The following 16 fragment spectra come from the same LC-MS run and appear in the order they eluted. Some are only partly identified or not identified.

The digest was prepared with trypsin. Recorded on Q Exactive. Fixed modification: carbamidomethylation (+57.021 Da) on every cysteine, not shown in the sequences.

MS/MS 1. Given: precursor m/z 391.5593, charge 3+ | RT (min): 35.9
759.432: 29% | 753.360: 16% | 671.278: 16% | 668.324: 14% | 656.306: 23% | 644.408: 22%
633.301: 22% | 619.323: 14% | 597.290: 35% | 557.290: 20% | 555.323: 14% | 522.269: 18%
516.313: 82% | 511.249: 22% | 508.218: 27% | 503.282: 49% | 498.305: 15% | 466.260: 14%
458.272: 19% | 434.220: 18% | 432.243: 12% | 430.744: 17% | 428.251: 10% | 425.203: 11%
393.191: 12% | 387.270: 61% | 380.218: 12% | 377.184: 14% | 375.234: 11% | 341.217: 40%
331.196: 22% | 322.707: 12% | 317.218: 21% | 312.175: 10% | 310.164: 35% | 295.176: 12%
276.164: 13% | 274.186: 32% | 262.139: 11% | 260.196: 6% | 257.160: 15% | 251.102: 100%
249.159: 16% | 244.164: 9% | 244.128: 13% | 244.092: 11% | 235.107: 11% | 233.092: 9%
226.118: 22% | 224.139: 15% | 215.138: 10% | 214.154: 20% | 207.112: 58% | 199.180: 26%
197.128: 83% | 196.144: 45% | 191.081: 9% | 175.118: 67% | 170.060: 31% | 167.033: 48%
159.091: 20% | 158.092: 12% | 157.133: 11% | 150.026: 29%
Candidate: none found

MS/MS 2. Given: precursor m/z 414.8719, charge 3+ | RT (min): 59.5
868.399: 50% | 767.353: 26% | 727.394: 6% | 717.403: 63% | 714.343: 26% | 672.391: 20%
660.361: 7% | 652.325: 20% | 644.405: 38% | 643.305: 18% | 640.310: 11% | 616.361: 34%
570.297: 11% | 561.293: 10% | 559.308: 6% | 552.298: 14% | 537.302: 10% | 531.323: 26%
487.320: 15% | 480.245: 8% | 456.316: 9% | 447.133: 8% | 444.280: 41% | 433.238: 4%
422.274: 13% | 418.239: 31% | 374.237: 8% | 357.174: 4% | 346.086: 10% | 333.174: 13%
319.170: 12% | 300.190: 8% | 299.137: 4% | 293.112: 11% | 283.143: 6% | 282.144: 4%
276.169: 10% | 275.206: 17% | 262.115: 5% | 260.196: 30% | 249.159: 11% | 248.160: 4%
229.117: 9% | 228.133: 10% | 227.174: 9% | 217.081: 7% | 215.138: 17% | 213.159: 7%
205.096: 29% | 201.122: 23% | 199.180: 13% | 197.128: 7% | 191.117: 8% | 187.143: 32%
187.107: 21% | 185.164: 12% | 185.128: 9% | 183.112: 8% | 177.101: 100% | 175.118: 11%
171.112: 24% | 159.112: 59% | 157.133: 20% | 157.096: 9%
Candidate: AVGFTDDDFKK (99%)
Assignments:
| m/z | ion |
|---|---|
| 171.112 | b2 |
| 228.133 | b3 |
| 275.206 | y2 |
| 422.274 | y3 |
| 537.302 | y4 |
| 652.325 | y5 |
| 767.353 | y6 |
| 868.399 | y7 |

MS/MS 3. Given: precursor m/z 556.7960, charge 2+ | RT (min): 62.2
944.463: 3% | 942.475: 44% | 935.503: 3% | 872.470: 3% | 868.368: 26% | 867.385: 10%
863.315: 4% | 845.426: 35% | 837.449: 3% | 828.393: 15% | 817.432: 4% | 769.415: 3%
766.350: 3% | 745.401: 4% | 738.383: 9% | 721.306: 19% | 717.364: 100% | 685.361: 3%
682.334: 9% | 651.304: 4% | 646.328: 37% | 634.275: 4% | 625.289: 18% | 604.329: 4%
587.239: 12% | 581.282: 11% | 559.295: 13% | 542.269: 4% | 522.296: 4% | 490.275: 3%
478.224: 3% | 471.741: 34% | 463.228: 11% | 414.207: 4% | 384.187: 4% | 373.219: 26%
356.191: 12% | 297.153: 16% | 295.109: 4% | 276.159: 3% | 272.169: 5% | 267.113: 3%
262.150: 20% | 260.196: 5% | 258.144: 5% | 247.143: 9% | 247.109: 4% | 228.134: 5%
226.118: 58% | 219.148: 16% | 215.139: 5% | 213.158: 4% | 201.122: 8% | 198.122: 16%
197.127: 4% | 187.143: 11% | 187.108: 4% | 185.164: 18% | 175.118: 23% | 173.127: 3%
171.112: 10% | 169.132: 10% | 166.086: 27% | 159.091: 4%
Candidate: AVPQASWPTR (99%)
Assignments:
| m/z | ion |
|---|---|
| 159.091 | W immonium |
| 169.132 | internal-VP-CO |
| 171.112 | b2 |
| 175.118 | y1 |
| 197.127 | internal-VP |
| 198.122 | internal-PQ-CO |
| 226.118 | internal-PQ |
| 297.153 | internal-PQA |
| 356.191 | y3-NH3 |
| 373.219 | y3 |
| 384.187 | internal-PQAS |
| 414.207 | y7-H2O++ |
| 463.228 | y8-NH3++ |
| 471.741 | y8++ |
| 542.269 | y4-NH3 |
| 559.295 | y4 |
| 646.328 | y5 |
| 717.364 | y6 |
| 828.393 | y7-NH3 |
| 845.426 | y7 |
| 942.475 | y8 |

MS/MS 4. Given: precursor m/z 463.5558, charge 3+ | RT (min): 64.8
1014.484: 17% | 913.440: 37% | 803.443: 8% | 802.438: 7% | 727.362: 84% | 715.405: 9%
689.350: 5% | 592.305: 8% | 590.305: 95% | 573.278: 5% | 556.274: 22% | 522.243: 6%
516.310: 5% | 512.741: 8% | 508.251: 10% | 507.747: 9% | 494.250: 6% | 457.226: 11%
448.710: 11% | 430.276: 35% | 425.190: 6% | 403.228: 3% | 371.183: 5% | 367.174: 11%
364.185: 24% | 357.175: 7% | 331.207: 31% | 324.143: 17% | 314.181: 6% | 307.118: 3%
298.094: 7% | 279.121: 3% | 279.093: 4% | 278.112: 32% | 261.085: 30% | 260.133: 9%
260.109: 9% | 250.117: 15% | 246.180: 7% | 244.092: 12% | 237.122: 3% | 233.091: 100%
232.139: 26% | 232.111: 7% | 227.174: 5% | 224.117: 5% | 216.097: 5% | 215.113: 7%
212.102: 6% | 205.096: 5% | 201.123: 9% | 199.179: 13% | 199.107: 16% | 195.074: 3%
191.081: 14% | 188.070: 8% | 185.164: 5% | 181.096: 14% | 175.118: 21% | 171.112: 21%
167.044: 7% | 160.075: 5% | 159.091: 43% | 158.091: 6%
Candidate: no peptide assigned

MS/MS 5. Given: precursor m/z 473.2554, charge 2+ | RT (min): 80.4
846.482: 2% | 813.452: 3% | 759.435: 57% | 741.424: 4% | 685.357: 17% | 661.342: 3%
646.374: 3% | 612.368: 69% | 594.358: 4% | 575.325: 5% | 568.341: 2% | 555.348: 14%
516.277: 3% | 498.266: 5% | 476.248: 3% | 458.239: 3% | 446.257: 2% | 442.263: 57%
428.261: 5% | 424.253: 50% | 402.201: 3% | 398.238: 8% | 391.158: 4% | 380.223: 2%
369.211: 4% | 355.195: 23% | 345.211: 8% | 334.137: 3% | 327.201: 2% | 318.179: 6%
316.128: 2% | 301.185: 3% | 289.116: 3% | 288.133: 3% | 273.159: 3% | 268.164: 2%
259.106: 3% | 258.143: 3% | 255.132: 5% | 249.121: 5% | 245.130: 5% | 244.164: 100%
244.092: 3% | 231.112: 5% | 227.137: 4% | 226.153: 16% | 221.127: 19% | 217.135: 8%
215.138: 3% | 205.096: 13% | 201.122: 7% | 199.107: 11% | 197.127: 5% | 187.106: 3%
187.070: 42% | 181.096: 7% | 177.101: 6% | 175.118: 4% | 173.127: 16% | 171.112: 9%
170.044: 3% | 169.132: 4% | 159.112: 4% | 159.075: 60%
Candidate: not identified

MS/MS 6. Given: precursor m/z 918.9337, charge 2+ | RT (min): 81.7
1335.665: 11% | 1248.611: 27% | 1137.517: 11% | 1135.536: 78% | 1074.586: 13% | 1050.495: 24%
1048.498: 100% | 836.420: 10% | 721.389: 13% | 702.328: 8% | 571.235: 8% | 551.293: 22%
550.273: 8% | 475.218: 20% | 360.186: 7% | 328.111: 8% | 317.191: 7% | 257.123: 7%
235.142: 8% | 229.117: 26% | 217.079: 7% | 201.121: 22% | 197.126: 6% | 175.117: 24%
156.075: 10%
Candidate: VETDGSLSPDDAVAYAAR (99%)
Assignments:
| m/z | ion |
|---|---|
| 175.117 | y1 |
| 201.121 | a2 |
| 217.079 | internal-TD |
| 229.117 | b2 |
| 317.191 | y3 |
| 328.111 | internal-PDD |
| 551.293 | y5 |
| 571.235 | b6-H2O |
| 702.328 | b7 |
| 721.389 | y7 |
| 836.420 | y8 |
| 1048.498 | y10 |
| 1135.536 | y11 |
| 1248.611 | y12 |

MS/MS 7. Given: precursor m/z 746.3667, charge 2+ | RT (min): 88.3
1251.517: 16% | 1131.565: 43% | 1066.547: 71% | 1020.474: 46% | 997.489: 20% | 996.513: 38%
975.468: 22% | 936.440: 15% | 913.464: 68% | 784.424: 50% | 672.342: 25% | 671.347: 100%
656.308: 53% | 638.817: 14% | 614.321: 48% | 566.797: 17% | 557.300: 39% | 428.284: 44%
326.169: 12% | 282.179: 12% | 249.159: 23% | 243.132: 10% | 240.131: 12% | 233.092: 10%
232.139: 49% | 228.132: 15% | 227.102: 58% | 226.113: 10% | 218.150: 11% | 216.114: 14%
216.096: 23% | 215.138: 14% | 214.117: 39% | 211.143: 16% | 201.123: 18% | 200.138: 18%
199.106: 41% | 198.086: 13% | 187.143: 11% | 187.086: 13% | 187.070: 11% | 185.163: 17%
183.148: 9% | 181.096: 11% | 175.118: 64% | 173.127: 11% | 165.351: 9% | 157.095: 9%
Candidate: GGVFAM[Oxidation]ELGGPEVGR (99%)
Assignments:
| m/z | ion |
|---|---|
| 175.118 | y1 |
| 214.117 | b3 |
| 228.132 | internal-LGG |
| 232.139 | y2 |
| 326.169 | internal-PEV |
| 557.300 | y5 |
| 614.321 | y6 |
| 671.347 | y7 |
| 784.424 | y8 |
| 913.464 | y9 |

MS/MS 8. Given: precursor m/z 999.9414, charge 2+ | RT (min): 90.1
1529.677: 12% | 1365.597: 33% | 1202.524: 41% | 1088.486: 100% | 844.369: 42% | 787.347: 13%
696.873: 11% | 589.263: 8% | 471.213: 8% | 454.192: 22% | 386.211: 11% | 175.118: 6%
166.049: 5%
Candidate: VGAENYYNPFGPCGSPNR (90%)
Assignments:
| m/z | ion |
|---|---|
| 175.118 | y1 |
| 386.211 | y3 |
| 454.192 | b5-NH3 |
| 471.213 | b5 |
| 787.347 | y7 |
| 844.369 | y8 |
| 1088.486 | y10 |
| 1202.524 | y11 |
| 1365.597 | y12 |

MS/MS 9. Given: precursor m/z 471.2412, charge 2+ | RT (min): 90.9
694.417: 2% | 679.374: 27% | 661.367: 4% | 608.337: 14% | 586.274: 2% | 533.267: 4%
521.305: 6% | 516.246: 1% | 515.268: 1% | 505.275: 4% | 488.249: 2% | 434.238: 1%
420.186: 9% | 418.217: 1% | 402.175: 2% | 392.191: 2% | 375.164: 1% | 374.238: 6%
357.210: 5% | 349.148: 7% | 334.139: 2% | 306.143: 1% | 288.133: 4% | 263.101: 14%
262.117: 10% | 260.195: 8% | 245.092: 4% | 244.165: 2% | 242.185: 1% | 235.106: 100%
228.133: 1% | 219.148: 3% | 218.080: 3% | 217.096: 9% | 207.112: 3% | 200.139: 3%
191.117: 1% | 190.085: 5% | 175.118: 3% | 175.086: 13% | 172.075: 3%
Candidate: DFASFNIK (90%)
Assignments:
| m/z | ion |
|---|---|
| 200.139 | internal-NI-CO |
| 228.133 | internal-NI |
| 235.106 | a2 |
| 242.185 | y2-H2O |
| 245.092 | b2-H2O |
| 260.195 | y2 |
| 262.117 | internal-FN |
| 263.101 | b2 |
| 306.143 | a3 |
| 334.139 | b3 |
| 349.148 | internal-SFN |
| 357.210 | y3-NH3 |
| 374.238 | y3 |
| 420.186 | internal-ASFN |
| 521.305 | y4 |
| 608.337 | y5 |
| 661.367 | y6-H2O |
| 679.374 | y6 |

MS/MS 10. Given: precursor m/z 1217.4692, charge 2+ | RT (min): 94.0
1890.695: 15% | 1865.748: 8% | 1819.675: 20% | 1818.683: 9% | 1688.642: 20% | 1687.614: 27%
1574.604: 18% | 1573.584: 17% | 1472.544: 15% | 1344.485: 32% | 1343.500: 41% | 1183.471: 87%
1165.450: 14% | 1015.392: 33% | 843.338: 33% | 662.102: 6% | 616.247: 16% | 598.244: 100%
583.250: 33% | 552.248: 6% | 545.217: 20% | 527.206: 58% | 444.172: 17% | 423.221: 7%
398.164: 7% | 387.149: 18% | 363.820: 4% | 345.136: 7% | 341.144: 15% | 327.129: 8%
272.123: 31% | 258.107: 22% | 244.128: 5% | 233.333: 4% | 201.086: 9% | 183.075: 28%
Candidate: no peptide assigned

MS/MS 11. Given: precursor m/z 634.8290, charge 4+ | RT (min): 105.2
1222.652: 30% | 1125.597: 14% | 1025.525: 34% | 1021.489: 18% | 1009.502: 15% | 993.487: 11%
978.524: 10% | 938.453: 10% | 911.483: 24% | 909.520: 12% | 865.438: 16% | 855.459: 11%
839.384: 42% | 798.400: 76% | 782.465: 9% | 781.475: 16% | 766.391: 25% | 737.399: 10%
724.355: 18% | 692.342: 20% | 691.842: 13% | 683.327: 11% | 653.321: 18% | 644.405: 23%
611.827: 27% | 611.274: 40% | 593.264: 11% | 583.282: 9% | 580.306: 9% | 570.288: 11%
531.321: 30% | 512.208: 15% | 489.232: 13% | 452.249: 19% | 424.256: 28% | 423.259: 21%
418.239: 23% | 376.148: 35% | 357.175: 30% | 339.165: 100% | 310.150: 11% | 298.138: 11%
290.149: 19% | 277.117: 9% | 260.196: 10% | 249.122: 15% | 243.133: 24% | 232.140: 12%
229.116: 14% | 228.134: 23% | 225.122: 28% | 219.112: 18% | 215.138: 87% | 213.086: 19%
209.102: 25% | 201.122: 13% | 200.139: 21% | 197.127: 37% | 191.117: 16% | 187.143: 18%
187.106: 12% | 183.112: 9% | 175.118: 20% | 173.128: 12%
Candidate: unknown

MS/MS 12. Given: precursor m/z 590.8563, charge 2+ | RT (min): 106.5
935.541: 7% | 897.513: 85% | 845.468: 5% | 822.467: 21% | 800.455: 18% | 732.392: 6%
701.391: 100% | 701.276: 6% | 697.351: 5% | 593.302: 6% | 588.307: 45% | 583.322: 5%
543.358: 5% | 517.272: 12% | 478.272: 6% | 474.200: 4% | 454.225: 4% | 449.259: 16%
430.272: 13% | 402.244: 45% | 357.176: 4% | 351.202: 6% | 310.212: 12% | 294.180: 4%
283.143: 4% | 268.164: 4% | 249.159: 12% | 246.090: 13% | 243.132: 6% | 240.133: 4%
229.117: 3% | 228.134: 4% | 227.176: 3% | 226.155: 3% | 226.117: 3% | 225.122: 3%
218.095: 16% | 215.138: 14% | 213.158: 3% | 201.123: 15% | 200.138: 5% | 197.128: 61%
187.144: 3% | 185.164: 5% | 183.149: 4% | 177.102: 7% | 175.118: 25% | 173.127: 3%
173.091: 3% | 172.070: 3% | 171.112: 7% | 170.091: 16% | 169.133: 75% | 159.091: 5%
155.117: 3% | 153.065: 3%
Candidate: LGIPVIADGGIR (99%)
Assignments:
| m/z | ion |
|---|---|
| 169.133 | internal-PV-CO |
| 171.112 | b2 |
| 175.118 | y1 |
| 185.164 | internal-VI-CO |
| 197.128 | internal-PV |
| 213.158 | internal-VI |
| 228.134 | internal-GGI |
| 268.164 | internal-GIP |
| 310.212 | internal-IPV |
| 351.202 | y7++ |
| 357.176 | internal-IADG |
| 402.244 | y4 |
| 449.259 | y9++ |
| 517.272 | y5 |
| 588.307 | y6 |
| 701.391 | y7 |
| 800.455 | y8 |
| 897.513 | y9 |

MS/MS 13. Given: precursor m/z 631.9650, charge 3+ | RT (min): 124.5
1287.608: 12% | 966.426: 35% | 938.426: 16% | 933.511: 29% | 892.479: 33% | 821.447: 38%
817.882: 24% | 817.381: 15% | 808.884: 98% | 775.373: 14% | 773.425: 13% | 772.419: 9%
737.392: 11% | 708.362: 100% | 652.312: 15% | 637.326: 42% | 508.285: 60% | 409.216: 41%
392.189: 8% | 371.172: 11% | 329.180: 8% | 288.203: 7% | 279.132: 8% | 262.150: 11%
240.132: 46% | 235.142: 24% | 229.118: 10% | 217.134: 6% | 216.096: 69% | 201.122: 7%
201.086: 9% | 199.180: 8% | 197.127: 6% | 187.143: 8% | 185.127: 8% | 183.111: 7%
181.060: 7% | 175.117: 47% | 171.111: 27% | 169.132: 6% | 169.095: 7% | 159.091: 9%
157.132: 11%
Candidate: not identified

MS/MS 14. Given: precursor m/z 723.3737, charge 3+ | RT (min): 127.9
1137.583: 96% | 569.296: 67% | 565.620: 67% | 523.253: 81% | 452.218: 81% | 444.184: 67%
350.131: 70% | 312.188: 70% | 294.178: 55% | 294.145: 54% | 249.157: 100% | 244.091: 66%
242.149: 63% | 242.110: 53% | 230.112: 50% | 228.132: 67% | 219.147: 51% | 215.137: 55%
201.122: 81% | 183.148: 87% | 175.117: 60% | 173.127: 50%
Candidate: unknown

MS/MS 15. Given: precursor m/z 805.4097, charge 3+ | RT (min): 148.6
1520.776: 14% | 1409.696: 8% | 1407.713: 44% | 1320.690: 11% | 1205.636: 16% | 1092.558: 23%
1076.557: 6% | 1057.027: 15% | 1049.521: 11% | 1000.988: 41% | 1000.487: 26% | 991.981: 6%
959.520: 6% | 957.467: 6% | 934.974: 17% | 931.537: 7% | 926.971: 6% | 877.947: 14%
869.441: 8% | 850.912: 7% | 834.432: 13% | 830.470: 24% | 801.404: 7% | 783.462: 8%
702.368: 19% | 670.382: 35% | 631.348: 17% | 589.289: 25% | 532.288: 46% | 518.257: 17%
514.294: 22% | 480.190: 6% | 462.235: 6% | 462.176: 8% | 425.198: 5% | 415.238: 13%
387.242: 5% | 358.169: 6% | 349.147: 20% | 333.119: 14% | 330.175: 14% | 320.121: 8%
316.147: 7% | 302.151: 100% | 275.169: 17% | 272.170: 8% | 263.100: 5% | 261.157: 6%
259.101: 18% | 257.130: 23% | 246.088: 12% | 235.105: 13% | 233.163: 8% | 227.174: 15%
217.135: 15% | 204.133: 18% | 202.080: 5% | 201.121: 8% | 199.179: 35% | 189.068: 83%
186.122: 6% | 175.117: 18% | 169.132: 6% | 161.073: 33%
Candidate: none found

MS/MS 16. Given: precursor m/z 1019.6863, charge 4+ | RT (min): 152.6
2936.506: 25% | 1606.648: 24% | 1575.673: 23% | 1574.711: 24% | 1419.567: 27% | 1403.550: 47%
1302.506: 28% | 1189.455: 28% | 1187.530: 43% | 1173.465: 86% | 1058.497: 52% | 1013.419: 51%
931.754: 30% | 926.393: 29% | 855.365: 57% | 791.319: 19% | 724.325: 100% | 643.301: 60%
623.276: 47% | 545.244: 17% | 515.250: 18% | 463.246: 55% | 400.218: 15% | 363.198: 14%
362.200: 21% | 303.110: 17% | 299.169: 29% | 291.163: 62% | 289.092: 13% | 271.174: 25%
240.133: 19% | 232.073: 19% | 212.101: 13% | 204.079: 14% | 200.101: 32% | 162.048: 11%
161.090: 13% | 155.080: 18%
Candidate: not identified